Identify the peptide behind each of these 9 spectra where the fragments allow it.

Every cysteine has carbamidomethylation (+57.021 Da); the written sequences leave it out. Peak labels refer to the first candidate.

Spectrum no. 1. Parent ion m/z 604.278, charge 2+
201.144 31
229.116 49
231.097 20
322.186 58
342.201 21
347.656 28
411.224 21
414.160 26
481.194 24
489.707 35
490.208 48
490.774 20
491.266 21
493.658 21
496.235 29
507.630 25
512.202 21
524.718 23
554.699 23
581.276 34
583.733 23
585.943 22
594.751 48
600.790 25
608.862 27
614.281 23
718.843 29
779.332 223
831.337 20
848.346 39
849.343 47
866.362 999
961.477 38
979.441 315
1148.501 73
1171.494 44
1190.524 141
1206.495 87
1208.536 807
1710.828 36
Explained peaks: {"322.19": "y2 +FR", "581.28": "y5 +SGD", "779.33": "y7 +D[Dehydrated]T", "866.36": "y8 +S", "979.44": "y9 +I", "229.12": "b2 +DI", "342.20": "b3 +I", "848.35": "y8-H2O", "849.34": "y8-NH3", "411.22": "b4-H2O"}
What it could be:
#1 DIISD[Dehydrated]TSGDFR (confidence 0.40)
#2 DIISDT[Dehydrated]SGDFR (confidence 0.35)
#3 DIISDTSGD[Dehydrated]FR (confidence 0.05)
#4 DIISDTS[Dehydrated]GDFR (confidence 0.05)
The peaks do not settle the modification site.

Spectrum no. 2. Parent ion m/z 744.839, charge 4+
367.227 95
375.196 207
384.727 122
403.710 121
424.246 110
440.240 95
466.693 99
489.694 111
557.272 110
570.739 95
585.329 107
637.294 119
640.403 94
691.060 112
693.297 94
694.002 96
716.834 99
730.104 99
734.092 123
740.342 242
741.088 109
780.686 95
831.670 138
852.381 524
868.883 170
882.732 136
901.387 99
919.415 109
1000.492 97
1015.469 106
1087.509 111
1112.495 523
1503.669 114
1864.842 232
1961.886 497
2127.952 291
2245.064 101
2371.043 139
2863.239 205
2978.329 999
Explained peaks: {"375.20": "y3 +AER", "637.29": "y5 +FD", "852.38": "y7 +TN", "1112.50": "y9 +PY", "2863.24": "y26", "489.69": "b9++", "868.88": "b17++", "1864.84": "b18 +K", "1961.89": "b19 +P", "780.69": "b22+++ +YTN", "740.34": "prec-H2O++++"}
What it could be:
#1 LSLEGDHSTPPSAYGSVKPYTNFDAER + a calcium ion in place of two protons (+37.947 Da) (site open) (confidence 0.40)

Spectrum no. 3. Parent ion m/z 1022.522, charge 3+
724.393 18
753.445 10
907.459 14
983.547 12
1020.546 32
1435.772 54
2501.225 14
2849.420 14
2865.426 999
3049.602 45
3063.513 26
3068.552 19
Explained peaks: {"2501.23": "y24", "2865.43": "y28"}
What it could be:
#1 TVPPAVTGVTFLSGGQSEEEASINLNAINK plus a sodium ion in place of a proton (+21.982 Da), site not determined (confidence 0.40)

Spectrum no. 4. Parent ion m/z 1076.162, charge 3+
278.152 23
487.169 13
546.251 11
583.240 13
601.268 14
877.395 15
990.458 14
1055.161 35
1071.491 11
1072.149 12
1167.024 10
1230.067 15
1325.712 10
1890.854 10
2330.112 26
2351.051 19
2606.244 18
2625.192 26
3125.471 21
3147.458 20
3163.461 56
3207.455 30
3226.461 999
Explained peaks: {"278.15": "y2 +MK", "1890.85": "y17", "2351.05": "y21", "990.46": "y26+++", "601.27": "b5", "1167.02": "y21-H2O++", "3226.46": "prec"}
What it could be:
#1 CPETLFQP[Oxidation]SFIGMESAGIHETTYNSIMK with a sodium ion in place of a proton (+21.982 Da); the site is not settled (confidence 0.25)
#2 CPETLFQPSFIGM[Oxidation]ESAGIHETTYNSIMK, carrying a sodium ion in place of a proton (+21.982 Da) at an undetermined site (confidence 0.10)
The peaks do not settle the modification site.

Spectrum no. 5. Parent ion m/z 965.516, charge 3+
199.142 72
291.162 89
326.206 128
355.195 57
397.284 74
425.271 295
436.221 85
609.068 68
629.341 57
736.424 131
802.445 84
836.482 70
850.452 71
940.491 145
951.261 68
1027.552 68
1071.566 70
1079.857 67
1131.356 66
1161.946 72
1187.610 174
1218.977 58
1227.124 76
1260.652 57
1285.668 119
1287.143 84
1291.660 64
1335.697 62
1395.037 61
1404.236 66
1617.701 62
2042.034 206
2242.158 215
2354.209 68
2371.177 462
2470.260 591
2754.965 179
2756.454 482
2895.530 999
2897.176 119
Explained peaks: {"1291.66": "y11", "2042.03": "y17", "2242.16": "y19 +TV", "2371.18": "y20 +E", "2470.26": "y21 +V", "326.21": "b3 +[Delta:H(2)C(2)]-ISV", "425.27": "b4 +V", "802.45": "b14++", "2354.21": "y20-NH3", "1227.12": "y21-NH3++", "736.42": "b7-H2O", "199.14": "a2"}
What it could be:
#1 [Delta:H(2)C(2)]-ISVVVETVYTHVLHPYPTQITQSEK (confidence 0.30)

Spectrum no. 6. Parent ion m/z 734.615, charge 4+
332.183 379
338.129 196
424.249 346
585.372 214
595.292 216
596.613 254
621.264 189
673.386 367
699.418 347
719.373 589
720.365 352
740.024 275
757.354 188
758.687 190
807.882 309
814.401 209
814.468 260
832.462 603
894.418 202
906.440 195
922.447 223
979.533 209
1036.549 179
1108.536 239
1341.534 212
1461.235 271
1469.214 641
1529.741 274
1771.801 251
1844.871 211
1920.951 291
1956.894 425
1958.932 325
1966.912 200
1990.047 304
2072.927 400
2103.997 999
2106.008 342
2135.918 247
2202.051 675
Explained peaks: {"673.39": "y6", "1529.74": "y13", "1956.89": "y17", "2104.00": "y18 +F", "719.37": "b6", "832.46": "b7 +I", "979.53": "b8 +F", "1036.55": "b9 +G"}
What it could be:
#1 KFIQDSIFGLCPHMTEDN[Deamidated]KDLIQGK (confidence 0.50)
#2 KFIQDSIFGLCPHMTEDNKDLIQGK selected as M+1 (confidence 0.20)
Either deamidation, or the instrument picked a heavier isotope.

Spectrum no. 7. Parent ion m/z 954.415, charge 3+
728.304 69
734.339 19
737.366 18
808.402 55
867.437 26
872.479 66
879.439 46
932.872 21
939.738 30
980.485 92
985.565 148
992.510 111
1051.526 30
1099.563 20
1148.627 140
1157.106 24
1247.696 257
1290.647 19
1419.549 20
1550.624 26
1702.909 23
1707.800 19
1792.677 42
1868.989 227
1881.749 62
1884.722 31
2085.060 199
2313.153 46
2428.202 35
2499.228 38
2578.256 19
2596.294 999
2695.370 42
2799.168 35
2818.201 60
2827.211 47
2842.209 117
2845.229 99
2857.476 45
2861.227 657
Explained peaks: {"737.37": "y7", "808.40": "y8 +A", "879.44": "y9 +A", "980.49": "y10 +T", "1051.53": "y11 +A", "1884.72": "y17", "1881.75": "b15", "932.87": "b15-NH3++", "2861.23": "prec"}
What it could be:
#1 EKLCYVALDFEQEM[Oxidation]ATAASSSSLEK, carrying a calcium ion in place of two protons (+37.947 Da) at an undetermined site (confidence 0.40)

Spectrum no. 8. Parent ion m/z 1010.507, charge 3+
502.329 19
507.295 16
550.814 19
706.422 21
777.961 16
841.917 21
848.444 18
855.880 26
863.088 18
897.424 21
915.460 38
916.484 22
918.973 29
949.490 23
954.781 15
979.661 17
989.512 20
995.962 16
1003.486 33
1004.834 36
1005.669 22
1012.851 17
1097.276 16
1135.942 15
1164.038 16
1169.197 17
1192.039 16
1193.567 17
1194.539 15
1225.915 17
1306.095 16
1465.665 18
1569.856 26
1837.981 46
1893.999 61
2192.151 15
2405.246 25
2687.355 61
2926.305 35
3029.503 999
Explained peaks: {"502.33": "y4", "706.42": "y6 +GF", "507.30": "y9++ +VAH", "550.81": "y10++ +S", "1569.86": "y15", "918.97": "y18++ +PP[Oxidation]G", "1894.00": "y19 +G", "2192.15": "y22 +GLQ", "2687.36": "y27", "915.46": "y28+++ +G", "1004.83": "prec-NH3+++", "3029.50": "prec"}
What it could be:
#1 GLDGP[Oxidation]P[Oxidation]GPDGLQGPP[Oxidation]GPP[Oxidation]GTTSVAHGFLITR (confidence 0.15)
#2 GLDGPP[Oxidation]GP[Oxidation]DGLQGPP[Oxidation]GPP[Oxidation]GTTSVAHGFLITR (confidence 0.15)
The peaks do not settle the modification site.

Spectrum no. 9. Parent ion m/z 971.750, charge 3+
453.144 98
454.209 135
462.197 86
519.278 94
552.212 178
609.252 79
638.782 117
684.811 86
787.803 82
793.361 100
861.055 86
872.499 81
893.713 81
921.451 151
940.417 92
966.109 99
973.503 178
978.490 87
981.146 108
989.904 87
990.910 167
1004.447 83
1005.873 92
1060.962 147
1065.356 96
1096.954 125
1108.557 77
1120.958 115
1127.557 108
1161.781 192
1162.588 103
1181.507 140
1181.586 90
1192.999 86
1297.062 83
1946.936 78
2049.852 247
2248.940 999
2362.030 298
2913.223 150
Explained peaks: {"989.90": "y16++", "2049.85": "y17 +A", "1060.96": "y18++ +A", "2248.94": "y20 +GA", "2362.03": "y21 +L", "1181.51": "y21++", "453.14": "b3 +YCE", "552.21": "b4 +V", "793.36": "b7 +LGA", "2913.22": "prec"}
What it could be:
#1 YCEVLGAAATTDYNNN[Deamidated]HEGREEDQR (confidence 0.25)
#2 YCEVLGAAATTDYNN[Deamidated]NHEGREEDQR (confidence 0.25)
#3 YCEVLGAAATTDYN[Deamidated]NNHEGREEDQR (confidence 0.20)
#4 YCEVLGAAATTDYNNNHEGREEDQ[Deamidated]R (confidence 0.10)
The peaks do not settle the modification site.

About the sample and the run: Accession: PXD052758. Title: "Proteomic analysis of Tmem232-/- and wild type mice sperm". This one is from Mus musculus. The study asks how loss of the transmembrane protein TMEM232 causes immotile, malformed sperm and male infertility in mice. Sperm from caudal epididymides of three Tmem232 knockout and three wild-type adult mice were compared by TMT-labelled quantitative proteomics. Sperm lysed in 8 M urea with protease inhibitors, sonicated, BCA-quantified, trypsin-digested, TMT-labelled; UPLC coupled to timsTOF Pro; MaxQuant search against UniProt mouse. The peptides result from digestion with trypsin. Measured on timsTOF Pro. The peak lists were processed by MaxQuant, which moves fragments of known charge to their 1+ m/z.